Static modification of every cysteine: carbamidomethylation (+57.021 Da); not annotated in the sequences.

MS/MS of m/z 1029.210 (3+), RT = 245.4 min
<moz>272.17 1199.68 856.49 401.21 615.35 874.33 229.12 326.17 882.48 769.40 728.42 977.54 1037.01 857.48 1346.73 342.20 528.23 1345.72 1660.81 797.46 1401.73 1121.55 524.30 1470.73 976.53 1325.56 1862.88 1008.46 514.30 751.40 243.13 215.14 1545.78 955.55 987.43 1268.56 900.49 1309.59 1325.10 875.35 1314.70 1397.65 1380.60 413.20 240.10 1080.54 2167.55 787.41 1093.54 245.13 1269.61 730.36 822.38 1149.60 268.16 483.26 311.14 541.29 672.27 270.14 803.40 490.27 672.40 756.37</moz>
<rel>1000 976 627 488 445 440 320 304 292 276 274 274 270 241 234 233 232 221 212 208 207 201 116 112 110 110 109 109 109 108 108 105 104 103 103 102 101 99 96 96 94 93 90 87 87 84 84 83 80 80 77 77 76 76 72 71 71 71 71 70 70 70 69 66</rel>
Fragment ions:
mz,ion
272.17,y2
1199.68,y10
856.49,y7
401.21,y3
615.35,y5
229.12,b2
326.17,int(PLD)
882.48,b9-H2O
769.40,b8-H2O
728.42,y6
1037.01,y19++
342.20,b3
528.23,int(PLDSN(+0.98))
1660.81,y15
1401.73,y12
524.30,b5-H2O
1470.73,y13-H2O
1862.88,y17
514.30,y4
243.13,int(EL)
215.14,int(LT)
1545.78,y14
955.55,y8
900.49,b9
1314.70,y11
413.20,int(PLDS)
787.41,b8
1093.54,y20++
What it could be:
1. VELLSASSLLPLDSN(+0.98)GSSDPFVQLTLEPR | confident
Modified residues: deamidation on N15; Intensity explained: 64%; Backbone bonds with an ion: 18 of 28; Protein match: Protein unc-13 homolog D (UNC13D, Q70J99); Location: 929-957; Measured neutral mass: 3084.608 Da; Stretches of unproven order: V1-E2, L4-S8, P11-L12, D13-S14, G16-S17, P20-F21, P28-R29

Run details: Sample species: Homo sapiens. Sample details: strain: OVISE; material: cultured cells; genotype: ARID1A mutant with tet-inducible wild-type ARID1A; treatment: doxycycline (ARID1A induction); dose: 1 µg/ml; time: 96 h; medium: RPMI 1640 with 10% fetal calf serum. The digestion used trypsin. The technique used to fragment the peptides was HCD.